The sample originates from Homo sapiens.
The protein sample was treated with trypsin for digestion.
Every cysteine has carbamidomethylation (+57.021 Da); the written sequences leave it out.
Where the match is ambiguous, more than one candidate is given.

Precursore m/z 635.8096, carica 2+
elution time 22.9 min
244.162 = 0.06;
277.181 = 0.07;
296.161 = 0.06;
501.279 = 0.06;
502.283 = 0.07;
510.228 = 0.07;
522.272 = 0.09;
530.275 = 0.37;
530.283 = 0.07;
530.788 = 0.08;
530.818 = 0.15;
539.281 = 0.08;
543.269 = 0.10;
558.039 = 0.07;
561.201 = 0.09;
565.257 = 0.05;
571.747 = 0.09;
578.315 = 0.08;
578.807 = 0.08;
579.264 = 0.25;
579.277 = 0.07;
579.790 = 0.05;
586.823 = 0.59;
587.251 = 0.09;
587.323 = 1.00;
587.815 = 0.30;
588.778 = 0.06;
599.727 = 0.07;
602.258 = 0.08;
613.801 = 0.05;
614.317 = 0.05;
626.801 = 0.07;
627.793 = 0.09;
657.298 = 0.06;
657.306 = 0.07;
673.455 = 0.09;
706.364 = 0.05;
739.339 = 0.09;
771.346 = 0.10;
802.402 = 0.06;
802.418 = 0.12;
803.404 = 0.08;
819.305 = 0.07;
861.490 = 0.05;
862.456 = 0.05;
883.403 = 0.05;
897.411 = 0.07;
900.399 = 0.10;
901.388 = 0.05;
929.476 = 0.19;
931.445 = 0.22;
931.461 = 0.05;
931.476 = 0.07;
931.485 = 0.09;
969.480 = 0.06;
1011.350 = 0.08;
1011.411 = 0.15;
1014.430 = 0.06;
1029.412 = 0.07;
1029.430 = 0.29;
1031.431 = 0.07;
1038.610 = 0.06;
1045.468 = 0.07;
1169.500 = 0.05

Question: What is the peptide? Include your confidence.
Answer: IKEENFVS(+79.97)PK
Match probability: 99%

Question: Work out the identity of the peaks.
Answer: y2 at 244.16 | y4 at 510.23 | y9-H3PO4(2+) at 530.28 | y9(2+) at 579.26 | precursor-H3PO4(2+) at 586.82 | b5 at 614.32 | precursor-H2O(2+) at 626.80 | y5 at 657.30 | y6 at 771.35 | y7-H3PO4 at 802.40 | y7 at 900.40 | b8-H3PO4 at 929.48 | y8-H3PO4 at 931.45 | y8-H2O at 1011.41 | y8 at 1029.43

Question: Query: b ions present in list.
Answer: b5.

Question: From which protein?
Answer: Insulin-like growth factor 2 mRNA-binding protein 3 (IGF2BP3, O00425), residues 474 to 483.